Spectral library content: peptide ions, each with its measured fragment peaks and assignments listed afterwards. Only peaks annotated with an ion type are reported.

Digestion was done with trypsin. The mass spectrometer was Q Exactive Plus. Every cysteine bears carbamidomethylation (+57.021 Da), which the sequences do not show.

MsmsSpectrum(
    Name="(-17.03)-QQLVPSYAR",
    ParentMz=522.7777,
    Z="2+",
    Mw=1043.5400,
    peaks=[(593.30,100,"y5"),(86.10,43,"imm(L/I)"),(353.18,40,"b3"),(240.10,24,"b2"),(325.18,17,"a3"),(175.12,7,"y1"),(575.29,3,"y5-18"),(496.25,2,"y4"),(692.38,2,"y6"),(101.07,2,"imm(Q)"),(576.27,2,"y5-17"),(297.15,2,"y5^2"),(348.16,2,"internal PSY"),(136.08,1,"imm(Y)"),(84.04,1,"a1")]
)
How sure: 99%

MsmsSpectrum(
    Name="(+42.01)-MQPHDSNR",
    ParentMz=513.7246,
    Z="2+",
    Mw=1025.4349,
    peaks=[(101.07,100,"imm(Q)"),(725.33,88,"y6"),(84.05,23,"imm(Q-17)"),(174.06,20,"b1"),(175.12,20,"y1"),(376.19,18,"y3"),(491.22,15,"y4"),(628.28,14,"y5"),(235.12,14,"internal PH"),(836.36,14,"y7-17"),(418.69,13,"y7-17^2"),(146.06,12,"a1"),(88.04,11,"imm(D)")]
)
How sure: 99%

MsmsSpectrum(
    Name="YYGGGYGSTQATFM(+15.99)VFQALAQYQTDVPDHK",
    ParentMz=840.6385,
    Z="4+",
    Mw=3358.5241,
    peaks=[(496.25,100,"y4"),(299.14,88,"a2"),(1102.51,45,"y9"),(284.17,38,"y2"),(811.39,34,"y7"),(1301.61,31,"y11"),(595.32,24,"y5"),(1188.49,22,"b12-18"),(1414.68,20,"y12"),(327.13,20,"b2"),(939.46,20,"y8"),(1485.73,19,"y13"),(478.24,19,"y4-18"),(1213.55,16,"y10-17"),(276.13,15,"internal FQ"),(1230.56,14,"y10"),(710.34,14,"y6"),(347.17,14,"internal FQA"),(313.18,13,"internal QAL"),(787.31,13,"b8-18"),(922.43,13,"y8-17"),(295.11,12,"internal FM(+15.99)"),(394.18,12,"internal FM(+15.99)V"),(470.20,11,"a5"),(350.14,10,"internal PDH"),(292.13,10,"internal QY"),(247.11,7,"internal M(+15.99)V"),(661.26,7,"b6"),(881.43,6,"y23^3"),(249.12,6,"internal TF"),(1760.84,6,"y15"),(1105.47,5,"b11"),(278.11,5,"internal YGG"),(498.20,5,"b5"),(906.37,5,"b9"),(266.16,5,"y2-18"),(1034.42,5,"b10"),(396.16,5,"internal TFM(+15.99)"),(921.44,4,"y8-18"),(384.22,4,"internal QALA"),(700.27,4,"b7-18"),(888.35,4,"b9-18"),(693.32,4,"y6-17"),(805.32,4,"b8"),(1016.40,4,"b10-18"),(718.29,4,"b7")]
)
How sure: 99%

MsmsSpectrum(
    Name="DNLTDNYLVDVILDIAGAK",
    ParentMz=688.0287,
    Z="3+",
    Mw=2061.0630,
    peaks=[(1014.58,100,"y10"),(800.49,93,"y8"),(201.12,92,"y2-17"),(230.08,91,"b2"),(574.31,90,"y6"),(1113.65,53,"y11"),(229.12,51,"internal LD"),(346.21,46,"y4"),(459.29,31,"y5"),(819.31,30,"b7-17"),(275.17,26,"y3"),(836.33,18,"b7"),(343.16,16,"b3"),(215.10,16,"internal VD"),(342.20,14,"internal ILD"),(328.19,14,"internal LVD")]
)
How sure: 99%

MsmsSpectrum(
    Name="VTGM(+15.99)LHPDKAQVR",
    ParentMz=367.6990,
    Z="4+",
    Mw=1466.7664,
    peaks=[(813.46,100,"y7"),(110.07,77,"imm(H)"),(175.12,61,"y1"),(601.38,40,"y5"),(473.28,39,"y4"),(173.13,34,"a2"),(407.23,33,"y7^2"),(201.12,23,"b2"),(716.40,20,"y6"),(402.24,15,"y3"),(274.19,14,"y2"),(475.76,12,"y8^2"),(634.33,6,"y11^2"),(158.09,6,"y1-17")]
)
How sure: 99%